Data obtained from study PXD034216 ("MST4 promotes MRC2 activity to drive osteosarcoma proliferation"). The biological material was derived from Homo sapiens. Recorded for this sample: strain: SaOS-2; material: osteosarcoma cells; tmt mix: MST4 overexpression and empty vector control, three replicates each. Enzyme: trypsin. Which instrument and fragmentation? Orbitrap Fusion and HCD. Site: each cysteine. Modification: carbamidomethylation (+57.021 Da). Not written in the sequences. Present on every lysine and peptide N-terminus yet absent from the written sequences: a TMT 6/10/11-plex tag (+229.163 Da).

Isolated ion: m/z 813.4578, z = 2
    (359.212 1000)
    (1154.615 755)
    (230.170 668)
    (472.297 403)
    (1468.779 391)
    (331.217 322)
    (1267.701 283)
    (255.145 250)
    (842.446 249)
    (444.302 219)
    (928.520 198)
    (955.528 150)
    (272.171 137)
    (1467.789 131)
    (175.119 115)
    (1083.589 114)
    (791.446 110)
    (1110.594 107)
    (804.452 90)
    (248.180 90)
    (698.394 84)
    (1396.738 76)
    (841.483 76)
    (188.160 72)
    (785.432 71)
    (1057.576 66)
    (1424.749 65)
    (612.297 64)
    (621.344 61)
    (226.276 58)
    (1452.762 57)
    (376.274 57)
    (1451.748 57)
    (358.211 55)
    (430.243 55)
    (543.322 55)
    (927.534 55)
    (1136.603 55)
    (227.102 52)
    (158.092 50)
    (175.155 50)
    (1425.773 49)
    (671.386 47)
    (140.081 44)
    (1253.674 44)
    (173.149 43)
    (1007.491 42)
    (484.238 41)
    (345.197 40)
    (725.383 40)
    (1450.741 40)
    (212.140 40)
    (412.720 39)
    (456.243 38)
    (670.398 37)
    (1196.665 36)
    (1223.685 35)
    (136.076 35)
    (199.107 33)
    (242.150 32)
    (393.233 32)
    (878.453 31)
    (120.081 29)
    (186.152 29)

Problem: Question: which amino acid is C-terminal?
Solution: That is arginine (R).

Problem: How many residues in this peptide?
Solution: It has 13 residues.

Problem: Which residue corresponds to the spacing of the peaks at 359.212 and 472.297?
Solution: For a gap of 113.085, the match is leucine or isoleucine (L/I), with residue mass 113.084.

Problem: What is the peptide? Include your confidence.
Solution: ELPESGIQLGTPR
Estimated confidence: 99%

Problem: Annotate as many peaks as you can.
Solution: b1 (359.212) | y11 (1154.615) | intact tag (230.170) | b2 (472.297) | a1 (331.217) | y12 (1267.701) | y2-17 (255.145) | b6 (842.446) | a2 (444.302) | y9 (928.520) | b7 (955.528) | y2 (272.171) | y1 (175.119) | b8 (1083.589) | parent-18^2+ (804.452) | b4 (698.394) | y8 (841.483) | b5 (785.432) | int. PESGIQ (612.297) | y4 (430.243) | y5 (543.322) | a7 (927.534) | y11-18 (1136.603) | int. PE (227.102) | y1-17 (158.092) | y6 (671.386) | int. PESGI (484.238) | a4 (670.398) | b9 (1196.665) | int. TP (199.107) | int. IQ (242.150)

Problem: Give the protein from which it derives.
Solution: Translation initiation factor eIF2B subunit delta (EIF2B4, Q9UI10), residues 76 to 88.

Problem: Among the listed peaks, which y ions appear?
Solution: y1, y2, y4, y5, y6, y8, y9, y11 and y12.